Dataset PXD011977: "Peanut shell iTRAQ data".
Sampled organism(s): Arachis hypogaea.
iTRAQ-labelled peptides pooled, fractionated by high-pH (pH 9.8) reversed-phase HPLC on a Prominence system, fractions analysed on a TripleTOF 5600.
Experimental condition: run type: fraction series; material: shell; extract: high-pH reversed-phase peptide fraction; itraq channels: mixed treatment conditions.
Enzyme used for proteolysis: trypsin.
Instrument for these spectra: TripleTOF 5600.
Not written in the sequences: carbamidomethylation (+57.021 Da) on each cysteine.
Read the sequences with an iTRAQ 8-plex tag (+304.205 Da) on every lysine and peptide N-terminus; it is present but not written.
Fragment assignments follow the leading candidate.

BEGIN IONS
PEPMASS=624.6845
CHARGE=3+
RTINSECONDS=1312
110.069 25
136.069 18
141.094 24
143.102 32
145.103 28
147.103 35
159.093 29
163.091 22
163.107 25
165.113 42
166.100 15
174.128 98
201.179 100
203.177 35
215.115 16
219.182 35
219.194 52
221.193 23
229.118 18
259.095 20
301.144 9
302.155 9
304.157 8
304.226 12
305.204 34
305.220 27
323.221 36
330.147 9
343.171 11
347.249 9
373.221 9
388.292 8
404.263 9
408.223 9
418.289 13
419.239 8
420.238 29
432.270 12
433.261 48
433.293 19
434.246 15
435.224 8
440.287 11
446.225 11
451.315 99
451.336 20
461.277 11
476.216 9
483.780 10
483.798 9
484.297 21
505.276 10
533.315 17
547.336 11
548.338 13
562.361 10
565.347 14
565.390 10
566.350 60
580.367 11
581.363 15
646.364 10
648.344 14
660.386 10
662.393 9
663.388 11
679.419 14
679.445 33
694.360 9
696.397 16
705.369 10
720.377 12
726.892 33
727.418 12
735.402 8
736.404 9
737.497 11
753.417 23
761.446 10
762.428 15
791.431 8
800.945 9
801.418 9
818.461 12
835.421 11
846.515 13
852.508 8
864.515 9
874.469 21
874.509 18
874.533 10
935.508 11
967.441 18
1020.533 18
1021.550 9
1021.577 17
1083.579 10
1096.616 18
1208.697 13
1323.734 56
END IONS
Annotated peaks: 451.315 is y1, 726.892 is y10^2, 420.238 is b1, 967.441 is b6, 533.315 is b2, 679.419 is y3, 648.344 is b3, 580.367 is y2, 705.369 is b4, 562.361 is y2-18, 662.393 is y3-17
Sequences that fit:
* DIDGM[Oxidation]DLIVEK (prob. 90%)
PTMs: oxidation on M5; Chemical formula: C67[13C]14H138N18[15N]2O27S; Bond coverage: 8 of 10; Stretches of unproven order: M5-D6